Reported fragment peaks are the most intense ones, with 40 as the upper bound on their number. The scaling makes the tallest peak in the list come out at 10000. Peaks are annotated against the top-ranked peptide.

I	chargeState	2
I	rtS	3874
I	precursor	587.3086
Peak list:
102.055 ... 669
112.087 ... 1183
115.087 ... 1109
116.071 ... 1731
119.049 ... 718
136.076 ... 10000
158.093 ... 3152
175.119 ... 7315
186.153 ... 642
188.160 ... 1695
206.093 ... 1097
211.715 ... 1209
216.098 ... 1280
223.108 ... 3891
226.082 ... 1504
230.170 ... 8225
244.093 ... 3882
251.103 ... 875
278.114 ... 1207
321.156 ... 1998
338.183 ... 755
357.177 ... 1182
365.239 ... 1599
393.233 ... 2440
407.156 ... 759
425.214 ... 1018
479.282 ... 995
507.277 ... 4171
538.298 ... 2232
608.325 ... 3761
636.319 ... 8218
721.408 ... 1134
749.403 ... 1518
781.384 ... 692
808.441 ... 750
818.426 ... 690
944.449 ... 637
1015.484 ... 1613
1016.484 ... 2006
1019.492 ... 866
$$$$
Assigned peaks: y1 175.119; y2 338.183; y3 425.214; y4 538.298; y6 781.384; b1 393.233; b2 507.277; b3 636.319; b4 749.403; y1-NH3 158.093; y2-NH3 321.156; b5-H2O 818.426; a1 365.239; a2 479.282; a3 608.325; a4 721.408; int(NE-CO) 216.098; int(SY-CO) 223.108; int(NE-H2O) 226.082; int(NE) 244.093; int(SY) 251.103; int(NEL) 357.177; imm(E) 102.055; imm(R-NH3) 112.087; imm(Y) 136.076; tag ion 230.170
Sequence: [TMT6plex]-YNELSYR [99%]
Theoretical neutral mass: 1172.6029 Da; Error: -0.2 ppm; Explained intensity: 82%; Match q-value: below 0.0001; Protein match: COP9 signalosome complex subunit 4 (CSN4, Q9V345); Protein positions: 215-221; Taxon: Drosophila melanogaster; Neutral mass: 1172.603 Da; Stretches of unproven order: none

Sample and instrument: Organism(s): Drosophila melanogaster. Sample conditions: material: whole embryos; time: 3-5 h after egg laying (post-MZT); extract: iPOND streptavidin pull-down of EdU-labelled nascent chromatin; multiplexed conditions: EdU pulse and thymidine chase replicates. Enzyme: trypsin. Which fragmentation method? HCD.